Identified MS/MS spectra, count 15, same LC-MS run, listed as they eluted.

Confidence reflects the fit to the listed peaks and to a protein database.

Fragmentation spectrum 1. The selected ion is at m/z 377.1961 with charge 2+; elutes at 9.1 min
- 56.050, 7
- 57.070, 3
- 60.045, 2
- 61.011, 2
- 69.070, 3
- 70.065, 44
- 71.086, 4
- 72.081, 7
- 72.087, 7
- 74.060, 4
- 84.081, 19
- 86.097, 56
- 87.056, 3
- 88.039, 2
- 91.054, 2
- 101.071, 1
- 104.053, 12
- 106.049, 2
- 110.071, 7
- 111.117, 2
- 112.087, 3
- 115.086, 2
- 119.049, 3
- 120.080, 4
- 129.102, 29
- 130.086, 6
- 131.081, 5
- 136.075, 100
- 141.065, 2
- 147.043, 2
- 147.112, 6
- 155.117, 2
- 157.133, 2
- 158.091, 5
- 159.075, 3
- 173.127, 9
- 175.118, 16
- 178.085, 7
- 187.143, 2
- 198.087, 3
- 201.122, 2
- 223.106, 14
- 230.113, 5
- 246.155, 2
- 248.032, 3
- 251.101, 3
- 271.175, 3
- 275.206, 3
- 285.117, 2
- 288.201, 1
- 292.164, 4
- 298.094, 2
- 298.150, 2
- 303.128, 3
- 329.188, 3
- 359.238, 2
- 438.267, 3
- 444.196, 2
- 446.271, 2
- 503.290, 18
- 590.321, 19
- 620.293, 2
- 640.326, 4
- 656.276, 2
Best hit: YSGSAIR (99%)
Fragment assignments: 60.045 -> imm S, 86.097 -> imm L/I, 112.087 -> imm R-NH3, 131.081 -> int SA-CO, 136.075 -> imm Y, 141.065 -> int SA-H2O, 158.091 -> y(1)-NH3+, 159.075 -> int SA, 175.118 -> y(1)+, 223.106 -> a(2)+, 251.101 -> b(2)+, 271.175 -> y(2)-NH3+, 288.201 -> y(2)+, 303.128 -> int SGSA, 359.238 -> y(3)+, 446.271 -> y(4)+, 503.290 -> y(5)+, 590.321 -> y(6)+

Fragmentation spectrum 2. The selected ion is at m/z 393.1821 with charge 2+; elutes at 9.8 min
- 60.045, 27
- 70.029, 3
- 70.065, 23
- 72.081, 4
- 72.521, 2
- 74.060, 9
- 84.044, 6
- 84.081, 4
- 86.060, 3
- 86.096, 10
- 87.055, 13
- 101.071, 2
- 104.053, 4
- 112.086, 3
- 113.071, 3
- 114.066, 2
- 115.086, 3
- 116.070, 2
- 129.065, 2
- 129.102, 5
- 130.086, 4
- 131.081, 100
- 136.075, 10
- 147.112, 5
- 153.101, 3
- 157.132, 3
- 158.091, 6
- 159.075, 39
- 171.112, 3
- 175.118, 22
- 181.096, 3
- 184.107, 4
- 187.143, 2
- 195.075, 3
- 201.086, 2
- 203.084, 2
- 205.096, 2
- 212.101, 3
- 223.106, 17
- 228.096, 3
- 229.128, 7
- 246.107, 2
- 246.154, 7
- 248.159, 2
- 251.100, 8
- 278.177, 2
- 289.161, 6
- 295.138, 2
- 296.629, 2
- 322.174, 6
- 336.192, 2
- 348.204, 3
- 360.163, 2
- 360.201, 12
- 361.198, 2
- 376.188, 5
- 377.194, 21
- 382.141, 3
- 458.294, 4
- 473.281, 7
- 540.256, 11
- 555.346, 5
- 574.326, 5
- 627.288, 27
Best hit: SASYMAR (99%)
Fragment assignments: 60.045 -> a(1)+, 104.053 -> imm M, 112.086 -> imm R-NH3, 131.081 -> a(2)+, 136.075 -> imm Y, 158.091 -> y(1)-NH3+, 159.075 -> b(2)+, 175.118 -> y(1)+, 203.084 -> int MA, 223.106 -> int SY-CO, 228.096 -> b(3)-H2O+, 229.128 -> y(2)-NH3+, 246.107 -> b(3)+, 246.154 -> y(2)+, 251.100 -> int SY, 377.194 -> y(3)+, 382.141 -> int SYM, 540.256 -> y(4)+, 627.288 -> y(5)+

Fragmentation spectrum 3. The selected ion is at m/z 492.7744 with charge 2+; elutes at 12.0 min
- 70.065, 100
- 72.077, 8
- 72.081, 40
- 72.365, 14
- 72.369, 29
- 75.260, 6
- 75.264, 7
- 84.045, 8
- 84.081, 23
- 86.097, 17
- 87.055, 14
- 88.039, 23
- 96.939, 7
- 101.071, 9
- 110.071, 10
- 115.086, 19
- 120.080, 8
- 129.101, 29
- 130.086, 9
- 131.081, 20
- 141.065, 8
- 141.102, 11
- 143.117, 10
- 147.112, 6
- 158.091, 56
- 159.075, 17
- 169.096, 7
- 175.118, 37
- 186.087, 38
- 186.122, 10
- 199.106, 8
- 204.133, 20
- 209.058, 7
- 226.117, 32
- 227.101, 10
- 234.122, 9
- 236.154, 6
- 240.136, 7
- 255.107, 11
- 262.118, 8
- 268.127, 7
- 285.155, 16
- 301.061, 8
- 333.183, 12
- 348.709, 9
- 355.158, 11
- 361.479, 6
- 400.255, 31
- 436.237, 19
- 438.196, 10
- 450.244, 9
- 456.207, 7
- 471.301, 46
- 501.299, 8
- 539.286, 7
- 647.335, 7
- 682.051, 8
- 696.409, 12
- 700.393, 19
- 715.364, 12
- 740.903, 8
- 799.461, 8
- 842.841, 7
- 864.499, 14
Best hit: NAVAQTPVGK (99%)
Fragment assignments: 70.065 -> imm P, 72.081 -> imm V, 84.045 -> imm Q-NH3, 84.081 -> imm K-NH3, 87.055 -> a(1)+, 101.071 -> imm Q, 129.101 -> y(1)-H2O+, 130.086 -> y(1)-NH3+, 147.112 -> y(1)+, 158.091 -> a(2)+, 186.087 -> b(2)+, 186.122 -> y(2)-H2O+, 204.133 -> y(2)+, 268.127 -> b(3)-NH3+, 285.155 -> b(3)+, 400.255 -> y(4)+, 501.299 -> y(5)+, 700.393 -> y(7)+, 799.461 -> y(8)+

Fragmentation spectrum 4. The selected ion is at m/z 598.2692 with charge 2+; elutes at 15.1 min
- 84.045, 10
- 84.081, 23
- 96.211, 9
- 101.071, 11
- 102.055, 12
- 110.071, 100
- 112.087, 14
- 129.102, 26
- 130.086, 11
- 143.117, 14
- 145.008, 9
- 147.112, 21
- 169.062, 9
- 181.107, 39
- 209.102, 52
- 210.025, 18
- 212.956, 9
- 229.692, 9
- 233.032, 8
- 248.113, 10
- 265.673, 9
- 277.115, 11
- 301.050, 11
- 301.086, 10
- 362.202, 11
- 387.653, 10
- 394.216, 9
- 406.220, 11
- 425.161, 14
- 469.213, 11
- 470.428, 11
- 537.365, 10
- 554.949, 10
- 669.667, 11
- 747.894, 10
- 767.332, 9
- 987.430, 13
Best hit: HAGYFEESQK (90%)
Fragment assignments: 84.045 -> imm E-H2O, 84.081 -> imm K-NH3, 101.071 -> imm Q, 102.055 -> imm E, 110.071 -> imm H, 129.102 -> y(1)-H2O+, 130.086 -> y(1)-NH3+, 147.112 -> y(1)+, 181.107 -> a(2)+, 209.102 -> b(2)+, 248.113 -> b(3)-H2O+, 362.202 -> y(3)+, 987.430 -> y(8)+

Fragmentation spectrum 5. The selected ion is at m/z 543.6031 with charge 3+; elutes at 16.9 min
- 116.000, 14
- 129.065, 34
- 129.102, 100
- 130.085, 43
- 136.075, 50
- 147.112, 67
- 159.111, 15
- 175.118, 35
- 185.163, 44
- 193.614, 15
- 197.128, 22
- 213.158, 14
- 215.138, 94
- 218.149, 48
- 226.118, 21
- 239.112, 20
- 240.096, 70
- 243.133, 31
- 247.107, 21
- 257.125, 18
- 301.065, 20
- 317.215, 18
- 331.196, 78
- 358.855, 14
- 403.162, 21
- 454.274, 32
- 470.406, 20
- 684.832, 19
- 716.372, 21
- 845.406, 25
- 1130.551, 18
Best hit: LEQQYEQQQHVAK (99%)
Fragment assignments: 129.102 -> y(1)-H2O+, 130.085 -> y(1)-NH3+, 136.075 -> imm Y, 147.112 -> y(1)+, 159.111 -> y(3)++, 215.138 -> a(2)+, 218.149 -> y(2)+, 243.133 -> b(2)+, 257.125 -> int QQ, 317.215 -> y(3)+, 454.274 -> y(4)+, 684.832 -> y(11)-H2O++, 1130.551 -> y(9)+

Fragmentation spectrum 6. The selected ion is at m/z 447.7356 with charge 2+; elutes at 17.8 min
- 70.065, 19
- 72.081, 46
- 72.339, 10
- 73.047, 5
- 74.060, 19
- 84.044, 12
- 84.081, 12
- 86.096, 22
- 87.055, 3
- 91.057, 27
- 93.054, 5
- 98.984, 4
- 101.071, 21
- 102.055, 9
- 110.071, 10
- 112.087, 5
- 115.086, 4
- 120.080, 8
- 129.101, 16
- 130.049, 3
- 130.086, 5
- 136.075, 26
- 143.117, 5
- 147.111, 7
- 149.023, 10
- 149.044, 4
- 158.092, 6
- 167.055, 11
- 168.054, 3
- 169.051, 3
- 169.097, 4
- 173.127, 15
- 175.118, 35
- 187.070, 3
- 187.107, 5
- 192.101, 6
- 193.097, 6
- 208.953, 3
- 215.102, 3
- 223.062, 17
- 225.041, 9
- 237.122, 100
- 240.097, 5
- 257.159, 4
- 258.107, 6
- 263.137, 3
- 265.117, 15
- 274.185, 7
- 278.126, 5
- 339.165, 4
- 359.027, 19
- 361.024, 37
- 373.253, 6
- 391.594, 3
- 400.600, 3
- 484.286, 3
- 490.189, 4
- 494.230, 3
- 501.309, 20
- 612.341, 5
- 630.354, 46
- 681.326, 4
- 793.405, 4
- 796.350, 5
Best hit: TYEQVVR (99%)
Fragment assignments: 72.081 -> imm V, 74.060 -> a(1)+, 84.044 -> imm E-H2O, 101.071 -> imm Q, 102.055 -> imm E, 112.087 -> imm R-NH3, 136.075 -> imm Y, 158.092 -> y(1)-NH3+, 175.118 -> y(1)+, 237.122 -> a(2)+, 240.097 -> int EQ-H2O, 257.159 -> y(2)-NH3+, 258.107 -> int EQ, 265.117 -> b(2)+, 274.185 -> y(2)+, 373.253 -> y(3)+, 484.286 -> y(4)-NH3+, 501.309 -> y(4)+, 612.341 -> y(5)-H2O+, 630.354 -> y(5)+

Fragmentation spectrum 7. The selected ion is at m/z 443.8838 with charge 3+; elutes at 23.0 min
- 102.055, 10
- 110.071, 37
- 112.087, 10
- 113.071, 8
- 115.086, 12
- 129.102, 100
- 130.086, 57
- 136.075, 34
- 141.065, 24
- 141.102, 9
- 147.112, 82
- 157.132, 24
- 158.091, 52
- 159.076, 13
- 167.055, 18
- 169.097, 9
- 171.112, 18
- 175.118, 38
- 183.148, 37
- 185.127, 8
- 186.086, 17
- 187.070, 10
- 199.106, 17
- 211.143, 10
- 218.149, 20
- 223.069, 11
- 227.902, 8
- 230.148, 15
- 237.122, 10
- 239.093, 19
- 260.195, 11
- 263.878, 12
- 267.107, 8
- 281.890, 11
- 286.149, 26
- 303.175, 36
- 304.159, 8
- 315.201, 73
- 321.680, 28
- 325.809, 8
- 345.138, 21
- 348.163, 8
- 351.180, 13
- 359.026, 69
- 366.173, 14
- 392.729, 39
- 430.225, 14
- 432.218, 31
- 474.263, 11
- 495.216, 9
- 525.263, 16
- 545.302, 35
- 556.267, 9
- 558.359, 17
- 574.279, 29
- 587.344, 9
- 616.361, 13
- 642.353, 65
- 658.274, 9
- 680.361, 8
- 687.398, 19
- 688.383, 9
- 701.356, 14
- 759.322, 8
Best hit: NAATYEHIDPAK (99%)
Fragment assignments: 102.055 -> imm E, 110.071 -> imm H, 129.102 -> y(1)-H2O+, 130.086 -> y(1)-NH3+, 136.075 -> imm Y, 147.112 -> y(1)+, 158.091 -> a(2)+, 186.086 -> b(2)+, 218.149 -> y(2)+, 315.201 -> y(3)+, 366.173 -> int HID, 430.225 -> y(4)+, 495.216 -> int EHID, 680.361 -> y(6)+
Probable second peptide in the scan: TKTGADIPIEQR [z=3] - 175.118 -> y(1)+, 230.148 -> b(2)+, 303.175 -> y(2)+, 432.218 -> y(3)+, 545.302 -> y(4)+, 574.279 -> b(6)+, 642.353 -> y(5)+

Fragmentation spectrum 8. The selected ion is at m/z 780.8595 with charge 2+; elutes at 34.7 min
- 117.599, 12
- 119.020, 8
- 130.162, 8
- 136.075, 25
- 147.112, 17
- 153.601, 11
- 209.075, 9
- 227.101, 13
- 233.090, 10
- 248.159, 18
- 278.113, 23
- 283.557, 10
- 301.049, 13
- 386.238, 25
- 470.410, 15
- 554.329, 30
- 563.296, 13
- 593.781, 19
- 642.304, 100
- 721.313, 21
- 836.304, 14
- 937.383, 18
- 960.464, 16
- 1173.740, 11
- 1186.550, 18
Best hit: YNPPEGGPADTDVTK (90%)
Fragment assignments: 136.075 -> imm Y, 147.112 -> y(1)+, 227.101 -> int PE, 248.159 -> y(2)+, 278.113 -> b(2)+, 563.296 -> y(5)+, 593.781 -> y(12)++, 642.304 -> y(13)++, 960.464 -> y(10)+, 1186.550 -> y(12)+

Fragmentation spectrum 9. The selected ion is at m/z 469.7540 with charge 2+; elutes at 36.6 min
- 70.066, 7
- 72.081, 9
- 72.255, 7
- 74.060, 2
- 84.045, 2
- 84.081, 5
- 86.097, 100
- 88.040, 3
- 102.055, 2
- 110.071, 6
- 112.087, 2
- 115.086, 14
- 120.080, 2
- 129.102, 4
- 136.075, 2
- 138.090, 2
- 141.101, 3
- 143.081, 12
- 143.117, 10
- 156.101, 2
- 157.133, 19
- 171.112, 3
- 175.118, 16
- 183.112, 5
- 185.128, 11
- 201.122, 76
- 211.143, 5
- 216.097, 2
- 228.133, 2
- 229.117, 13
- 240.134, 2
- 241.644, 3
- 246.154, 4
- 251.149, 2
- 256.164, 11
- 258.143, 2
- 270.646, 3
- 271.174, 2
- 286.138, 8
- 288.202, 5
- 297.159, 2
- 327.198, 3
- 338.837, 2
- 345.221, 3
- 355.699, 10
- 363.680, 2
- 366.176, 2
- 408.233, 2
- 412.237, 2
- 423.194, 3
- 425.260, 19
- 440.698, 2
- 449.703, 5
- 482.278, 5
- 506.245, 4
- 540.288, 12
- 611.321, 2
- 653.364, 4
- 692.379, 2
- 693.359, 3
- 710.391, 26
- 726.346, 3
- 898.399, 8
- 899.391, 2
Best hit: DLGLDHIR (99%)
Fragment assignments: 86.097 -> imm L/I, 88.040 -> a(1)+, 110.071 -> imm H, 112.087 -> imm R-NH3, 143.117 -> int LG-CO, 171.112 -> int LG, 175.118 -> y(1)+, 201.122 -> a(2)+, 229.117 -> b(2)+, 251.149 -> int HI, 258.143 -> a(3)+, 270.646 -> y(4)++, 271.174 -> y(2)-NH3+, 286.138 -> b(3)+, 288.202 -> y(2)+, 355.699 -> y(6)++, 366.176 -> int LDH, 408.233 -> y(3)-NH3+, 412.237 -> y(7)++, 423.194 -> int GLDH, 425.260 -> y(3)+, 540.288 -> y(4)+, 653.364 -> y(5)+, 692.379 -> y(6)-H2O+, 693.359 -> y(6)-NH3+, 710.391 -> y(6)+
Probable second peptide in the scan: AALAALGDDEHVAR [z=3] - 143.081 -> b(2)+, 246.154 -> y(2)+, 256.164 -> b(3)+, 327.198 -> b(4)+, 345.221 -> y(3)+, 482.278 -> y(4)+, 611.321 -> y(5)+, 726.346 -> y(6)+, 898.399 -> y(8)+

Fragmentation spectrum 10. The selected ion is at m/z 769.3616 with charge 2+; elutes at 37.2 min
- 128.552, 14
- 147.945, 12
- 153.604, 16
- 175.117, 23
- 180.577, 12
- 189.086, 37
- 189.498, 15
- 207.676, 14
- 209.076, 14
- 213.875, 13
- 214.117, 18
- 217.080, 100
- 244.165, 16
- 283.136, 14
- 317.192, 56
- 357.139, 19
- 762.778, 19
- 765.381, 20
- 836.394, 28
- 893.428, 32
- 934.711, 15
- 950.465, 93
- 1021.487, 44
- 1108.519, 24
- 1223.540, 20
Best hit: SEVNSAGGAAYVDAAR (90%)
Fragment assignments: 175.117 -> y(1)+, 189.086 -> a(2)+, 214.117 -> int VN, 217.080 -> b(2)+, 317.192 -> y(3)+, 765.381 -> y(7)+, 893.428 -> y(9)+, 950.465 -> y(10)+, 1021.487 -> y(11)+, 1108.519 -> y(12)+

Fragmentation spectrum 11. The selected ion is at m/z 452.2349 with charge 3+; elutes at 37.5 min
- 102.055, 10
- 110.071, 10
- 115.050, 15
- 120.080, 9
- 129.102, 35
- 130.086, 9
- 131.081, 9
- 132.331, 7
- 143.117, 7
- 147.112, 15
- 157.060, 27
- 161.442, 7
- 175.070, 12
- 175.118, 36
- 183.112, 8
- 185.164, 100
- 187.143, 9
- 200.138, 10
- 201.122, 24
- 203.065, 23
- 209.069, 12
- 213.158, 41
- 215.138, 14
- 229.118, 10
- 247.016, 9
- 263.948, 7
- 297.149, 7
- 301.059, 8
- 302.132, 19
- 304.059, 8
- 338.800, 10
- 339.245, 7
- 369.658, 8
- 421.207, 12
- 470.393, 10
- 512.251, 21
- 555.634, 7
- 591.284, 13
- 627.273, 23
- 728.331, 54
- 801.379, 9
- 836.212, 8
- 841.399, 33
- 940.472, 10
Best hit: SDVIVLTDEAHR (99%)
Fragment assignments: 102.055 -> imm E, 110.071 -> imm H, 175.070 -> a(2)+, 175.118 -> y(1)+, 203.065 -> b(2)+, 302.132 -> b(3)+, 421.207 -> y(7)++, 512.251 -> y(4)+, 627.273 -> y(5)+, 728.331 -> y(6)+, 841.399 -> y(7)+, 940.472 -> y(8)+

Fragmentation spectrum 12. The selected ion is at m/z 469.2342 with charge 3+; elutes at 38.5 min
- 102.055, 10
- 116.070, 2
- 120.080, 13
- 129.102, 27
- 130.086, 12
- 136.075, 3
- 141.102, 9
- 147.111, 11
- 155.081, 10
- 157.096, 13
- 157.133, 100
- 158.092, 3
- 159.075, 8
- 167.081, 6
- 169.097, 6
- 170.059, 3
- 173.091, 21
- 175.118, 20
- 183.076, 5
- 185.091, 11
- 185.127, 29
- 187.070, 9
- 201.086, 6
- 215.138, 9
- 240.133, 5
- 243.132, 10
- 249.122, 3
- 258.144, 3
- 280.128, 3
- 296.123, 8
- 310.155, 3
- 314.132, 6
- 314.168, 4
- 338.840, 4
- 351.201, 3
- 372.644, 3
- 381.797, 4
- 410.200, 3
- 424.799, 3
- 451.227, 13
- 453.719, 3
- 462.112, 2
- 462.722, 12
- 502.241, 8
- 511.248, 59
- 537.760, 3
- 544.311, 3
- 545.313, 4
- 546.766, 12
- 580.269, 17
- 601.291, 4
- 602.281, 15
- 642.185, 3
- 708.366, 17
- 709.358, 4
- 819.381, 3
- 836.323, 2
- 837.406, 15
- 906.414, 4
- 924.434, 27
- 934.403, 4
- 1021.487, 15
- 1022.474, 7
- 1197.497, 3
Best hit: ALEAPSEKEFER (99%)
Fragment assignments: 102.055 -> imm E, 120.080 -> imm F, 141.102 -> int AP-CO, 157.096 -> int PS-CO, 157.133 -> a(2)+, 158.092 -> y(1)-NH3+, 167.081 -> int PS-H2O, 169.097 -> int AP, 173.091 -> int EA-CO, 175.118 -> y(1)+, 183.076 -> int EA-H2O, 185.091 -> int PS, 185.127 -> b(2)+, 201.086 -> int EA, 215.138 -> int LE-CO, 240.133 -> int EK-H2O, 243.132 -> int LE, 258.144 -> int EK, 296.123 -> int PSE-H2O, 314.132 -> int PSE, 314.168 -> b(3)+, 410.200 -> y(6)-H2O++, 451.227 -> y(3)+, 453.719 -> y(7)-H2O++, 462.722 -> y(7)++, 502.241 -> y(8)-H2O++, 511.248 -> y(8)++, 537.760 -> y(9)-H2O++, 546.766 -> y(9)++, 580.269 -> y(4)+, 602.281 -> y(10)-H2O++, 708.366 -> y(5)+, 837.406 -> y(6)+, 924.434 -> y(7)+, 1021.487 -> y(8)+

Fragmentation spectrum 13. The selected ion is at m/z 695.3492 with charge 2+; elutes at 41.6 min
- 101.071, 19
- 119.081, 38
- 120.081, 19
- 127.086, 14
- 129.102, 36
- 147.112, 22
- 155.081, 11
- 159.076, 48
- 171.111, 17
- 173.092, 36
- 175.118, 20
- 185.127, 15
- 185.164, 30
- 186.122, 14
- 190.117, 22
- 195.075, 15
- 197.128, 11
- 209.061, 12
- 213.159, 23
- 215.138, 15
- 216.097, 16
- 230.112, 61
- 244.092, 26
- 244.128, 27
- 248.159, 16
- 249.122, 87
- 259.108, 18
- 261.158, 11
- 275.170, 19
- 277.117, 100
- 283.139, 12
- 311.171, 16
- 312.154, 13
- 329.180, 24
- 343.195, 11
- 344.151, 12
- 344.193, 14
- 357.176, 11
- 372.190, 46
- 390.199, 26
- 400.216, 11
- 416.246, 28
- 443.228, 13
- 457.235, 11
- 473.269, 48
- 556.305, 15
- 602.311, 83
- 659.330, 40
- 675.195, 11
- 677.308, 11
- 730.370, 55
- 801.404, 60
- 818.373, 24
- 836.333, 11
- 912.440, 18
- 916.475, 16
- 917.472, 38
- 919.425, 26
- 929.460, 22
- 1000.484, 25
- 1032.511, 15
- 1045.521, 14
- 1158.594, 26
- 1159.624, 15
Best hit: EFLAQAAGEGPATK (99%)
Fragment assignments: 101.071 -> imm Q, 120.081 -> imm F, 127.086 -> int GP-CO, 129.102 -> y(1)-H2O+, 147.112 -> y(1)+, 155.081 -> int GP, 173.092 -> int AT, 185.127 -> int LA, 244.092 -> int GEG, 248.159 -> y(2)+, 249.122 -> a(2)+, 259.108 -> b(2)-H2O+, 261.158 -> int FL, 277.117 -> b(2)+, 357.176 -> y(8)-NH3++, 372.190 -> b(3)-H2O+, 390.199 -> b(3)+, 416.246 -> y(4)+, 443.228 -> b(4)-H2O+, 473.269 -> y(5)+, 602.311 -> y(6)+, 659.330 -> y(7)+, 730.370 -> y(8)+, 801.404 -> y(9)+, 912.440 -> y(10)-NH3+, 929.460 -> y(10)+

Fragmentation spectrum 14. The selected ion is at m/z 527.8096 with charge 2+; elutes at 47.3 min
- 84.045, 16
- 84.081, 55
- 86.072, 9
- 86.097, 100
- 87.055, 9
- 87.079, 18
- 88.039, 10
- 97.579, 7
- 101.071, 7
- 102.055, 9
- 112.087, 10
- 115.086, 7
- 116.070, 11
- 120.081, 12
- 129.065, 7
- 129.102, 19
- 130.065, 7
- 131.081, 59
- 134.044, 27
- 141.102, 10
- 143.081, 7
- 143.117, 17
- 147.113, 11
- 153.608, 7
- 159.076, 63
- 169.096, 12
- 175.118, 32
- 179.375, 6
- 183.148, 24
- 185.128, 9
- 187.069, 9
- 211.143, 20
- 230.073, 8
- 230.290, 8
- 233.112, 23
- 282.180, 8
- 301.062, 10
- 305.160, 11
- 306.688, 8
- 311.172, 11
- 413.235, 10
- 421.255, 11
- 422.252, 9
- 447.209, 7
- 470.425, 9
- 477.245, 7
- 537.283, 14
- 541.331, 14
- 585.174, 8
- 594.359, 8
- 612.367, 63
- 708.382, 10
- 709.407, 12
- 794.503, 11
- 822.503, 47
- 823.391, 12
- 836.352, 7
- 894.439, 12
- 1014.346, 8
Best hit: KALEVAPLVD (90%)
Fragment assignments: 84.045 -> imm E-H2O, 84.081 -> imm K-NH3, 86.097 -> imm L/I, 88.039 -> imm D, 102.055 -> imm E, 134.044 -> y(1)+, 233.112 -> y(2)+, 282.180 -> int APL, 306.688 -> b(6)++, 413.235 -> int ALEV, 541.331 -> b(5)+, 594.359 -> b(6)-H2O+, 612.367 -> b(6)+, 822.503 -> b(8)+

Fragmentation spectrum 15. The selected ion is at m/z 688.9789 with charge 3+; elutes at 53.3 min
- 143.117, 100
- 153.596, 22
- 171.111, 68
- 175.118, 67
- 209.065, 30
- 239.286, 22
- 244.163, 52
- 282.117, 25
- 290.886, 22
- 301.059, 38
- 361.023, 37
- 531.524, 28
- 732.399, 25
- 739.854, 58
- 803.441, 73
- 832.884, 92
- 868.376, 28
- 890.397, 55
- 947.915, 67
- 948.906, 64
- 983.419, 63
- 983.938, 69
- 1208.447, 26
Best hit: VADDGEGMSREDAPLAFER (90%)
Fragment assignments: 143.117 -> a(2)+, 171.111 -> b(2)+, 175.118 -> y(1)+, 732.399 -> y(6)+, 739.854 -> y(13)++, 803.441 -> y(7)+, 832.884 -> y(15)++, 890.397 -> y(16)++, 947.915 -> y(17)++, 983.419 -> y(18)++

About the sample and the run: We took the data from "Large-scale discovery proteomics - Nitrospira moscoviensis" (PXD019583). The sample was sourced from Nitrospira moscoviensis. Experimental condition: run type: fraction series; strain: M-1; genome: NZ_CP011801.1; material: cells; medium: NOB mineral salts medium with nitrite; setting: membrane bioreactor, steady state; extract: soluble protein fraction, high pH reversed-phase fractionated; fraction: high pH fraction 2. Protease used: trypsin. The spectra were recorded on Q Exactive.